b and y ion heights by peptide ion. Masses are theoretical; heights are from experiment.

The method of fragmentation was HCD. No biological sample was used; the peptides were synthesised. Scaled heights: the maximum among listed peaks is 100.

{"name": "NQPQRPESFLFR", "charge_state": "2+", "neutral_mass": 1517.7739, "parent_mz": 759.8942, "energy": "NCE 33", "data": [[175.119, 100.0, "y1"], [243.109, 39.1, "b2"], [322.187, 9.7, "y2"], [340.162, 2.6, "b3"], [526.288, 5.0, "y8^2+"], [542.762, 4.7, "b9^2+"], [624.321, 17.2, "b5"], [638.844, 33.2, "y10^2+"], [669.372, 27.8, "y5"], [850.417, 24.7, "b7"], [895.467, 69.6, "y7"], [937.449, 5.6, "b8"], [1084.517, 14.8, "b9"], [1197.601, 15.6, "b10"], [1344.670, 28.3, "b11"]]}

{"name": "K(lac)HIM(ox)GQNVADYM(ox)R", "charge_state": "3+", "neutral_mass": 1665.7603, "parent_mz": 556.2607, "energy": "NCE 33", "data": [[175.119, 12.0, "y1"], [243.112, 1.9, "y3^2+"], [299.655, 7.1, "b4^2+"], [300.626, 0.8, "y4^2+"], [322.154, 4.1, "y2"], [328.165, 3.9, "b5^2+"], [336.145, 1.0, "y5^2+"], [338.182, 29.9, "b2"], [392.195, 13.8, "b6^2+"], [449.216, 16.7, "b7^2+"], [451.266, 28.9, "b3"], [485.218, 30.6, "y3"], [498.750, 12.1, "b8^2+"], [598.302, 41.3, "b4"], [600.245, 44.1, "y4"], [655.323, 9.3, "b5"], [671.282, 100.0, "y5"], [770.350, 8.5, "y6"], [783.382, 29.6, "b6"], [884.393, 7.8, "y7"], [897.425, 59.3, "b7"], [996.493, 2.6, "b8"]]}

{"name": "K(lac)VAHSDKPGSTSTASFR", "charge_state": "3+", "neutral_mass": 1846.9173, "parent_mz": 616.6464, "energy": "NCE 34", "data": [[175.119, 12.8, "y1"], [300.192, 29.3, "b2"], [322.187, 3.9, "y2"], [355.677, 0.9, "b6^2+"], [371.229, 19.2, "b3"], [409.219, 9.0, "y3"], [419.725, 5.1, "b7^2+"], [468.251, 4.3, "b8^2+"], [480.257, 16.2, "y4"], [505.749, 34.2, "y10^2+"], [508.288, 13.5, "b4"], [540.278, 5.4, "b10^2+"], [569.796, 12.5, "y11^2+"], [581.304, 26.1, "y5"], [590.801, 2.5, "b11^2+"], [595.320, 6.8, "b5"], [627.310, 2.9, "y12^2+"], [634.318, 1.4, "b12^2+"], [668.336, 43.7, "y6"], [670.826, 25.6, "y13^2+"], [684.841, 1.1, "b13^2+"], [710.347, 23.1, "b6"], [720.360, 0.8, "b14^2+"], [739.355, 32.9, "y14^2+"], [763.876, 2.2, "b15^2+"], [769.384, 31.2, "y7"], [774.874, 54.9, "y15^2+"], [824.408, 9.9, "y16^2+"], [838.442, 22.7, "b7"], [856.416, 27.0, "y8"], [913.437, 48.2, "y9"], [1010.490, 100.0, "y10"], [1079.548, 1.3, "b10"], [1138.585, 17.6, "y11"], [1253.612, 8.5, "y12"], [1340.644, 11.8, "y13"]]}

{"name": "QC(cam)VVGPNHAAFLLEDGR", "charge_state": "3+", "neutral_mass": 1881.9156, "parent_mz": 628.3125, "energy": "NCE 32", "data": [[175.119, 57.2, "y1"], [232.140, 81.6, "y2"], [289.096, 28.1, "b2"], [295.151, 5.2, "y5^2+"], [347.167, 15.6, "y3"], [388.165, 12.7, "b3"], [476.210, 25.8, "y4"], [564.793, 18.4, "y10^2+"], [589.294, 43.0, "y5"], [670.341, 16.2, "y12^2+"], [698.852, 100.0, "y13^2+"], [702.378, 27.4, "y6"], [748.386, 42.3, "y14^2+"], [797.920, 17.4, "y15^2+"], [849.446, 36.0, "y7"], [877.936, 2.6, "y16^2+"], [920.484, 55.3, "y8"], [991.521, 46.1, "y9"], [1128.580, 5.4, "y10"], [1242.623, 3.2, "y11"], [1396.697, 1.2, "y13"]]}

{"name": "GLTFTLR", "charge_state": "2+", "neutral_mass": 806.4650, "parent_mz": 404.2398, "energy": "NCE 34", "data": [[171.113, 30.7, "b2"], [175.119, 91.5, "y1"], [288.203, 15.5, "y2"], [389.251, 77.5, "y3"], [536.319, 65.5, "y4"], [637.367, 100.0, "y5"]]}

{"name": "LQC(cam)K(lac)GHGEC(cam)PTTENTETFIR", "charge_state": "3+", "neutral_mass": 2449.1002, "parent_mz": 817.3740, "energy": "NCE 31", "data": [[175.119, 21.5, "y1"], [242.150, 54.3, "b2"], [288.203, 13.6, "y2"], [398.692, 6.5, "b6^2+"], [435.271, 1.7, "y3"], [491.724, 24.3, "b8^2+"], [505.251, 1.9, "y8^2+"], [536.319, 23.3, "y4"], [571.740, 2.1, "b9^2+"], [620.266, 3.3, "b10^2+"], [654.825, 18.8, "y11^2+"], [665.362, 9.7, "y5"], [734.840, 3.4, "y12^2+"], [766.409, 10.5, "y6"], [785.835, 7.7, "b13^2+"], [796.377, 8.4, "b6"], [799.362, 6.1, "y13^2+"], [853.398, 14.8, "b7"], [880.452, 35.3, "y7"], [1008.425, 13.8, "b17^2+"], [1009.495, 37.9, "y8"], [1024.971, 100.0, "y17^2+"], [1110.543, 30.6, "y9"], [1211.590, 20.0, "y10"], [1308.643, 21.9, "y11"]]}

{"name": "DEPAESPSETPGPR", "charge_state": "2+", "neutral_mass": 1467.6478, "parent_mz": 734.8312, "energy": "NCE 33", "data": [[175.119, 100.0, "y1"], [245.077, 21.7, "b2"], [329.193, 7.0, "y3"], [342.130, 4.7, "b3"], [413.167, 5.5, "b4"], [426.246, 11.2, "y4"], [527.294, 7.8, "y5"], [612.796, 71.4, "y12^2+"], [840.421, 59.6, "y8"], [927.453, 46.9, "y9"], [1056.496, 29.5, "y10"], [1127.533, 16.8, "y11"], [1224.585, 40.4, "y12"]]}

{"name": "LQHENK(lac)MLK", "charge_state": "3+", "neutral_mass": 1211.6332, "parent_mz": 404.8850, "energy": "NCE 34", "data": [[147.113, 100.0, "y1"], [242.150, 5.9, "b2"], [260.197, 37.5, "y2"], [379.209, 13.8, "b3"], [391.237, 18.3, "y3"], [486.253, 15.1, "y7^2+"], [591.353, 8.8, "y4"], [622.294, 11.0, "b5"], [705.396, 10.9, "y5"], [834.439, 24.4, "y6"]]}

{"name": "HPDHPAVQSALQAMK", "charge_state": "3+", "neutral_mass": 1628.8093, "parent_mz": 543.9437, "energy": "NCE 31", "data": [[147.113, 90.2, "y1"], [235.119, 21.7, "b2"], [278.153, 14.5, "y2"], [292.632, 18.3, "b5^2+"], [328.151, 100.0, "b6^2+"], [349.190, 35.6, "y3"], [350.146, 12.4, "b3"], [377.685, 15.3, "b7^2+"], [438.734, 8.9, "y8^2+"], [441.714, 6.7, "b8^2+"], [477.249, 8.1, "y4"], [485.230, 20.4, "b9^2+"], [487.205, 40.6, "b4"], [520.749, 16.1, "b10^2+"], [572.313, 42.8, "y11^2+"], [577.291, 6.5, "b11^2+"], [590.333, 27.6, "y5"], [655.295, 4.6, "b6"], [676.839, 10.6, "b13^2+"], [746.882, 20.7, "y14^2+"], [748.402, 56.5, "y7"], [876.461, 35.8, "y8"], [975.529, 31.1, "y9"], [1046.566, 12.3, "y10"], [1143.619, 1.3, "y11"], [1280.678, 5.4, "y12"]]}

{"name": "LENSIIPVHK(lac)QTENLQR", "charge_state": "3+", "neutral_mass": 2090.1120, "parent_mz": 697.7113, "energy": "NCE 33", "data": [[175.119, 17.8, "y1"], [243.134, 38.2, "b2"], [303.178, 2.6, "y2"], [357.177, 6.9, "b3"], [416.262, 2.8, "y3"], [444.209, 4.7, "b4"], [530.305, 10.0, "y4"], [557.293, 1.7, "b5"], [613.318, 53.9, "y9^2+"], [659.347, 5.3, "y5"], [662.852, 4.1, "y10^2+"], [711.378, 100.0, "y11^2+"], [760.395, 14.6, "y6"], [767.920, 46.8, "y12^2+"], [824.462, 5.1, "y13^2+"], [867.979, 10.7, "y14^2+"], [888.453, 21.1, "y7"], [925.000, 14.3, "y15^2+"], [989.521, 3.1, "y16^2+"], [1088.569, 28.4, "y8"], [1225.628, 20.8, "y9"], [1324.697, 6.8, "y10"], [1421.750, 57.6, "y11"], [1534.834, 4.0, "y12"]]}

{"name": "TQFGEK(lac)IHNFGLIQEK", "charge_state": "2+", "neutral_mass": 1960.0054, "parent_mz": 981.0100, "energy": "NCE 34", "data": [[147.113, 28.9, "y1"], [230.114, 100.0, "b2"], [276.155, 18.8, "y2"], [377.182, 15.2, "b3"], [404.214, 36.4, "y3"], [517.298, 26.3, "y4"], [563.246, 10.6, "b5"], [630.382, 4.8, "y5"], [687.404, 21.0, "y6"], [763.362, 7.0, "b6"], [792.923, 7.6, "y13^2+"], [834.472, 22.8, "y7"], [866.457, 23.9, "y14^2+"], [948.515, 33.2, "y8"], [1013.505, 15.6, "b8"], [1085.574, 76.4, "y9"], [1127.548, 13.8, "b9"], [1198.658, 27.0, "y10"], [1274.616, 15.7, "b10"], [1331.638, 16.0, "b11"], [1398.774, 11.2, "y11"], [1444.722, 21.8, "b12"], [1527.817, 10.1, "y12"], [1557.806, 11.1, "b13"], [1584.838, 23.7, "y13"], [1731.906, 7.9, "y14"]]}